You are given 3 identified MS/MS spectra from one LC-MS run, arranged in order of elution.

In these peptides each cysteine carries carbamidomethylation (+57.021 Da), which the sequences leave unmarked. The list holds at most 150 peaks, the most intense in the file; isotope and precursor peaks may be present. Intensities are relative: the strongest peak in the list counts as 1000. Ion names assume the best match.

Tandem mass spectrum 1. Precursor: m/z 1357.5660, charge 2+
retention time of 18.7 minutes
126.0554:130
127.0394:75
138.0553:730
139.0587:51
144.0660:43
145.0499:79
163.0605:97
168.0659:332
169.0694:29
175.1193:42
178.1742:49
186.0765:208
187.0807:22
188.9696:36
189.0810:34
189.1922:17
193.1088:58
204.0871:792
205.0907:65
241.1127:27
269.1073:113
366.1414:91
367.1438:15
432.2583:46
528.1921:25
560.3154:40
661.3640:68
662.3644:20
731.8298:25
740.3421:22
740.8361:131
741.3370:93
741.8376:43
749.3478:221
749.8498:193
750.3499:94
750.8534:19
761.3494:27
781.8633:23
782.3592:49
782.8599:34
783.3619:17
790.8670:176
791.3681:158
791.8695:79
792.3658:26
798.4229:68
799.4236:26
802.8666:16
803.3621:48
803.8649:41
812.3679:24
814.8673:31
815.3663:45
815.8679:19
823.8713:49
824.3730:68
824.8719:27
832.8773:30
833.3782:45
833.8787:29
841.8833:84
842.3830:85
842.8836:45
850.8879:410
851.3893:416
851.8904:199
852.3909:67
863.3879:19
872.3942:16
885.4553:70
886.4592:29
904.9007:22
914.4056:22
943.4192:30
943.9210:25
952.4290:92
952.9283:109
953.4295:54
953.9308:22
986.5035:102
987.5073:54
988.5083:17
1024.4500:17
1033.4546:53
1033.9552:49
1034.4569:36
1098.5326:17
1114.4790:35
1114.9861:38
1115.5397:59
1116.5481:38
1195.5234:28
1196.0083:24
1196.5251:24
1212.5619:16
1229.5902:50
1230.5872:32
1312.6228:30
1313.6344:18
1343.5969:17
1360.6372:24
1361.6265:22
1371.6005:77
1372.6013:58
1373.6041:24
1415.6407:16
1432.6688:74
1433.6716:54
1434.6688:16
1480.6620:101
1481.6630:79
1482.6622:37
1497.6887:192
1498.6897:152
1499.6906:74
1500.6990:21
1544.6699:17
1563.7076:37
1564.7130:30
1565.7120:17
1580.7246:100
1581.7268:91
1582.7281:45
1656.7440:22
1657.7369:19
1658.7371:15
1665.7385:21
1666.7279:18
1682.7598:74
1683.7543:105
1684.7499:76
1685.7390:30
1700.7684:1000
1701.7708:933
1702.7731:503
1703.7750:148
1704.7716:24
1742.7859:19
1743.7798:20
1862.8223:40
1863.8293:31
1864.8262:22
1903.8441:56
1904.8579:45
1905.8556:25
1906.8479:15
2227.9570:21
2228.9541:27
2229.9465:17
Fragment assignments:
* 1700.7684 = Y1
* 1701.7708 = Y1 isotope
* 204.0871 = ox HexNAc
* 138.0553 = ox HexNAc fragment
* 1702.7731 = Y1 2nd isotope
* 851.3893 = Y1 2+ isotope
* 850.8879 = Y1 2+
* 168.0659 = ox HexNAc-2H2O
* 749.3478 = Y0 2+
* 186.0765 = ox HexNAc-H2O
* 851.8904 = Y1 2+ 2nd isotope
* 749.8498 = Y0 2+ isotope
* 1497.6887 = Y0
* 1498.6897 = Y0 isotope
* 1703.7750 = Y1 3rd isotope
* 269.1073 = b(2)
* 952.9283 = Y2 2+ isotope
* 986.5035 = y(9)
* 750.3499 = Y0 2+ 2nd isotope
* 952.4290 = Y2 2+
* 366.1414 = ox HexHexNAc
* 1499.6906 = Y0 2nd isotope
* 885.4553 = y(8)
* 661.3640 = y(6)
* 798.4229 = y(7)
* 852.3909 = Y1 2+ 3rd isotope
* 205.0907 = ox HexNAc isotope
* 1115.5397 = y(10)
* 1903.8441 = Y2
* 987.5073 = y(9) isotope
* 953.4295 = Y2 2+ 2nd isotope
* 1033.4546 = Y3 2+
* 139.0587 = ox HexNAc fragment isotope
* 1229.5902 = y(11)
* 1033.9552 = Y3 2+ isotope
* 432.2583 = y(4)
* 1904.8579 = Y2 isotope
* 144.0660 = ox HexNAc fragment
* 175.1193 = y(1)
* 560.3154 = y(5)
* 1114.9861 = Y4 2+ isotope
* 1116.5481 = y(10) isotope
* 1034.4569 = Y3 2+ 2nd isotope
* 1114.4790 = Y4 2+
* 1230.5872 = y(11) isotope
* 169.0694 = ox HexNAc-2H2O isotope
* 886.4592 = y(8) isotope
* 241.1127 = a(2)
* 2228.9541 = Y4 isotope
* 799.4236 = y(7) isotope
* 528.1921 = ox Hex2HexNAc
* 1905.8556 = Y2 2nd isotope
* 1360.6372 = y(12)
* 953.9308 = Y2 2+ 3rd isotope
* 187.0807 = ox HexNAc-H2O isotope
* 1500.6990 = Y0 3rd isotope
* 2227.9570 = Y4
* 662.3644 = y(6) isotope
* 750.8534 = Y0 2+ 3rd isotope
* 2229.9465 = Y4 2nd isotope
* 988.5083 = y(9) 2nd isotope
* 1343.5969 = y(12)-NH3
* 1212.5619 = y(11)-NH3
* 367.1438 = ox HexHexNAc isotope
* 1906.8479 = Y2 3rd isotope
Assignment: HMNETSHTQGSLR with an N-glycan of about 1216 Da, composition not settled
ID confidence: probable, 90%
Competing matches: none

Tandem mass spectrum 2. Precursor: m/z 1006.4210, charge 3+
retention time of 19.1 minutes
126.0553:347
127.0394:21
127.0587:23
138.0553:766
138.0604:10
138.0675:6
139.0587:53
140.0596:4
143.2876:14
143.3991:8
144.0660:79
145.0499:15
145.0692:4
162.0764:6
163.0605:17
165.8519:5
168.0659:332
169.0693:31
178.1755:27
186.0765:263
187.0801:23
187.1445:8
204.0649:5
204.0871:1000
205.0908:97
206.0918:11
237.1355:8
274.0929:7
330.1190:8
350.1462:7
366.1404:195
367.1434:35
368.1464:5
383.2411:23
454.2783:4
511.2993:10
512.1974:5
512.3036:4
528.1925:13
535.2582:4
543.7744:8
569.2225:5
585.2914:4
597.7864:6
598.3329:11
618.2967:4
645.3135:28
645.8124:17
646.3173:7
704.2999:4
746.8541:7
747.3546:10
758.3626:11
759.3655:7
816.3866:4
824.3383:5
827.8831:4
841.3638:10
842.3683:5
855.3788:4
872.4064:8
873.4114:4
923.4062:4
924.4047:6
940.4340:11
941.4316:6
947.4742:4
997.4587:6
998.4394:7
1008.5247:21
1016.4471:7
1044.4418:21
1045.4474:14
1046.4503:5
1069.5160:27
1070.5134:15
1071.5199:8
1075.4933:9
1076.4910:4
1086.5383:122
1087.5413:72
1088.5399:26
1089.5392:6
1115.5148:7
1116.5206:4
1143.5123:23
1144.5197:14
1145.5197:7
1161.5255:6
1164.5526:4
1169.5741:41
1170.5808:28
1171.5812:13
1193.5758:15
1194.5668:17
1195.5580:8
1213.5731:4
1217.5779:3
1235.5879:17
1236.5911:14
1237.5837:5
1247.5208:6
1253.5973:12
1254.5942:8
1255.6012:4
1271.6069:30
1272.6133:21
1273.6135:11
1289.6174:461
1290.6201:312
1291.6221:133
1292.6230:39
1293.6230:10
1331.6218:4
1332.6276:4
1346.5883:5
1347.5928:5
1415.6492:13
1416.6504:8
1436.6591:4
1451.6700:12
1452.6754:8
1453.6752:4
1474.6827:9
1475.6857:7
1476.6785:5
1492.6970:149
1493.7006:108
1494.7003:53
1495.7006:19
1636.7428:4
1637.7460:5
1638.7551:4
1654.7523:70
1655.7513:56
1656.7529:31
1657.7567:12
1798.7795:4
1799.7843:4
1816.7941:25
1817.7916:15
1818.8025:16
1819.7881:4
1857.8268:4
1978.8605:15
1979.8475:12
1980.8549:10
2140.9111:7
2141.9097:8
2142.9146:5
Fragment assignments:
* 204.0871 = ox HexNAc
* 138.0553 = ox HexNAc fragment
* 1289.6174 = Y1
* 168.0659 = ox HexNAc-2H2O
* 1290.6201 = Y1 isotope
* 186.0765 = ox HexNAc-H2O
* 366.1404 = ox HexHexNAc
* 1492.6970 = Y2
* 1291.6221 = Y1 2nd isotope
* 1086.5383 = Y0
* 1493.7006 = Y2 isotope
* 205.0908 = ox HexNAc isotope
* 144.0660 = ox HexNAc fragment
* 1087.5413 = Y0 isotope
* 1654.7523 = Y3
* 1655.7513 = Y3 isotope
* 139.0587 = ox HexNAc fragment isotope
* 1494.7003 = Y2 2nd isotope
* 1292.6230 = Y1 3rd isotope
* 367.1434 = ox HexHexNAc isotope
* 169.0693 = ox HexNAc-2H2O isotope
* 1656.7529 = Y3 2nd isotope
* 645.3135 = Y1 2+
* 1088.5399 = Y0 2nd isotope
* 1816.7941 = Y4
* 187.0801 = ox HexNAc-H2O isotope
* 383.2411 = y(3)
* 1495.7006 = Y2 3rd isotope
* 645.8124 = Y1 2+ isotope
* 1818.8025 = Y4 2nd isotope
* 1817.7916 = Y4 isotope
* 1978.8605 = Y5
* 528.1925 = ox Hex2HexNAc
* 1657.7567 = Y3 3rd isotope
* 1979.8475 = Y5 isotope
* 940.4340 = b(9)
* 758.3626 = y(7)
* 598.3329 = y(6)
* 206.0918 = ox HexNAc 2nd isotope
* 1980.8549 = Y5 2nd isotope
* 841.3638 = b(8)
* 237.1355 = int(HV)
* 646.3173 = Y1 2+ 2nd isotope
* 759.3655 = y(7) isotope
* 1089.5392 = Y0 3rd isotope
* 941.4316 = b(9) isotope
* 368.1464 = ox HexHexNAc 2nd isotope
* 842.3683 = b(8) isotope
* 145.0692 = ox HexNAc fragment isotope
Assignment: TLNCSGAHVK plus an N-glycan near 1931 Da; its composition is open
ID confidence: probable, 90%
Competing matches: none

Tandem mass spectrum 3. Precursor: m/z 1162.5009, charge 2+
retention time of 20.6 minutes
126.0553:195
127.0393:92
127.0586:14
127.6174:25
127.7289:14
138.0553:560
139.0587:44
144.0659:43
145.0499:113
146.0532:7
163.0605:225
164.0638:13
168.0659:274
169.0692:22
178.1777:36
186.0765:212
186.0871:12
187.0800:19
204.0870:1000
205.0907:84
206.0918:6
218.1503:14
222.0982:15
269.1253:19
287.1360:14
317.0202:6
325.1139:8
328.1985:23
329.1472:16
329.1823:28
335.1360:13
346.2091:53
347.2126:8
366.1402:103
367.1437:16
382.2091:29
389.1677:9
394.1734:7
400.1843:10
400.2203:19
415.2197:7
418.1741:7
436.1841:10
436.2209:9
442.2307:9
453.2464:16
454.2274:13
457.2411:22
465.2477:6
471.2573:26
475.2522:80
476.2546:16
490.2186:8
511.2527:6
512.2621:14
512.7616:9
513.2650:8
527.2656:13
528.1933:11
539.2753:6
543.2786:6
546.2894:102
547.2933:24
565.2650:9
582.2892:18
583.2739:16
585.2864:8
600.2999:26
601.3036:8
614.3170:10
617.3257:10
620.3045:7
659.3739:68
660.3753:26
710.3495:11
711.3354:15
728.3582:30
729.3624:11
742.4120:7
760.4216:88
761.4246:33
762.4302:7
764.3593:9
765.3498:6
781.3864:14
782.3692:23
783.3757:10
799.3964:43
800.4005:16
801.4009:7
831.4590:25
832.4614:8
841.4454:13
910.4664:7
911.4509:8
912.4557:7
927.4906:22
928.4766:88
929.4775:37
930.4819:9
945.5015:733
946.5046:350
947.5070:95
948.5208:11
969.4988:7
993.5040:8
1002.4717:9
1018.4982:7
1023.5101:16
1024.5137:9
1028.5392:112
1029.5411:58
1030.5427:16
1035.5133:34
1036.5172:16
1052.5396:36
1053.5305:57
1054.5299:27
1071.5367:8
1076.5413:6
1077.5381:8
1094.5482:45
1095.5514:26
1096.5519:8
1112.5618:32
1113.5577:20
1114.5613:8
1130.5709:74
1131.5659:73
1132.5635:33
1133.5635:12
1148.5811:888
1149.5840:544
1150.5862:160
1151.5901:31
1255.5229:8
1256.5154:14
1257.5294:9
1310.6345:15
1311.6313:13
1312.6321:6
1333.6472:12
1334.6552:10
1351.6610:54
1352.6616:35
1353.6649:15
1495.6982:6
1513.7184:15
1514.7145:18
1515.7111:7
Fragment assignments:
* 204.0870 = ox HexNAc
* 1148.5811 = Y1
* 945.5015 = Y0
* 138.0553 = ox HexNAc fragment
* 1149.5840 = Y1 isotope
* 946.5046 = Y0 isotope
* 168.0659 = ox HexNAc-2H2O
* 186.0765 = ox HexNAc-H2O
* 1150.5862 = Y1 2nd isotope
* 366.1402 = ox HexHexNAc
* 546.2894 = y(5)
* 947.5070 = Y0 2nd isotope
* 760.4216 = y(7)
* 205.0907 = ox HexNAc isotope
* 475.2522 = y(4)
* 659.3739 = y(6)
* 1351.6610 = Y2
* 346.2091 = y(3)
* 139.0587 = ox HexNAc fragment isotope
* 799.3964 = b(8)
* 144.0659 = ox HexNAc fragment
* 1352.6616 = Y2 isotope
* 761.4246 = y(7) isotope
* 1151.5901 = Y1 3rd isotope
* 728.3582 = b(7)
* 382.2091 = b(4)-H2O
* 329.1823 = y(3)-NH3
* 600.2999 = b(6)
* 660.3753 = y(6) isotope
* 471.2573 = b(5)
* 831.4590 = y(8)
* 547.2933 = y(5) isotope
* 328.1985 = y(3)-H2O
* 782.3692 = b(8)-NH3
* 457.2411 = y(4)-H2O
* 169.0692 = ox HexNAc-2H2O isotope
* 187.0800 = ox HexNAc-H2O isotope
* 400.2203 = b(4)
* 269.1253 = b(3)-H2O
* 1514.7145 = Y3 isotope
* 582.2892 = b(6)-H2O
* 583.2739 = b(6)-NH3
* 476.2546 = y(4) isotope
* 800.4005 = b(8) isotope
* 329.1472 = int(AEQ)
* 367.1437 = ox HexHexNAc isotope
* 453.2464 = b(5)-H2O
* 1353.6649 = Y2 2nd isotope
* 1513.7184 = Y3
* 711.3354 = b(7)-NH3
* 287.1360 = b(3)
* 781.3864 = b(8)-H2O
* 218.1503 = y(2)
* 454.2274 = b(5)-NH3
* 186.0871 = b(2)
* 710.3495 = b(7)-H2O
* 528.1933 = ox Hex2HexNAc
* 729.3624 = b(7) isotope
* 783.3757 = b(8)-NH3 isotope
* 400.1843 = int(AEQA)
* 442.2307 = int(LAEQ)
* 832.4614 = y(8) isotope
* 347.2126 = y(3) isotope
* 601.3036 = b(6) isotope
* 801.4009 = b(8) 2nd isotope
* 1515.7111 = Y3 2nd isotope
* 762.4302 = y(7) 2nd isotope
* 415.2197 = int(TLAE)
* 206.0918 = ox HexNAc 2nd isotope
Assignment: NATLAEQAK with an N-glycan of about 1378 Da, composition not settled
ID confidence: probable, 90%
Competing matches: none

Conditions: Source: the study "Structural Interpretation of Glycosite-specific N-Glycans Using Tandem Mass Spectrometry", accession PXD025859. Experimental condition: organism: Mus musculus; material: brain; treatment: untreated; extract: MAX glycopeptide enrichment. Proteins were digested with trypsin. Fragmentation: HCD; instrument: Orbitrap Fusion Lumos.